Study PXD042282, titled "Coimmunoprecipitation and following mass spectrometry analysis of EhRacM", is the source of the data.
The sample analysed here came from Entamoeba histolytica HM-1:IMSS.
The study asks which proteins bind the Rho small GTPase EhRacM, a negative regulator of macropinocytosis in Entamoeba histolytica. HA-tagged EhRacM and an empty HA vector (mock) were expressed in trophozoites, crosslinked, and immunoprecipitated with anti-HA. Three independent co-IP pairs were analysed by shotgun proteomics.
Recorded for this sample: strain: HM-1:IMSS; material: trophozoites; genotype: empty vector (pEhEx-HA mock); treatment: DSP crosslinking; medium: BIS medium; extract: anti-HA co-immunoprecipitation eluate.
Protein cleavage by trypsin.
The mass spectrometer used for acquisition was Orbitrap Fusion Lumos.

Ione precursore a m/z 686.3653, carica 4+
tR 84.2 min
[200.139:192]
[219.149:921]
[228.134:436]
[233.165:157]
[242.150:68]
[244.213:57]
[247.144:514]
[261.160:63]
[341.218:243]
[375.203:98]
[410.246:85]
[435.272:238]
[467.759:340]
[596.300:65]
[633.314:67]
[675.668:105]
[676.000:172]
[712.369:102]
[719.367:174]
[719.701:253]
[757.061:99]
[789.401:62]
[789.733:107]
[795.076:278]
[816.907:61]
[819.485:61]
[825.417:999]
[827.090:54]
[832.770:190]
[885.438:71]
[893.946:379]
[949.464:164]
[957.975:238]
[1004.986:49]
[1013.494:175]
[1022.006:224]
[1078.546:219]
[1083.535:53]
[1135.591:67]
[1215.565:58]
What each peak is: y3 +FLR (435.272), y6 +RLD (819.485), y6 2+ (410.246), y7 2+ +D (467.759), y11 2+ (712.369), y13 2+ +PE (825.417), y14 2+ +H (893.946), y14 3+ (596.300), y15 2+ +Q (957.975), y16 2+ +Q (1022.006), y17 2+ +L (1078.546), y17 3+ (719.367), y18 3+ +L (757.061), y19 3+ +N (795.076), y20 3+ +I (832.770), b2 +VF (247.144), y13-NH3 2+ (816.907), y14-NH3 2+ (885.438), y15-NH3 2+ (949.464), y16-NH3 2+ (1013.494), a2 (219.149), int. IN-CO (200.139), int. IN (228.134), int. FI-CO (233.165), int. LQ (242.150), int. FI (261.160), int. INL (341.218), int. FIN (375.203), y17 3+ M+1 (719.701)
Best candidate: VFINLLQQHPEFLNDDRLDFLR
How sure: high, 99%
Chemical formula: C126H192N34O35
Theoretical neutral mass: 2741.4289 Da
Error: +1.2 ppm
Source protein: Hsc70-interacting protein, putative (EHI_158050, C4M2C4)
Order taken from the database: V1-F2, P10-E11, F12-D15, R17-D19, F20-R22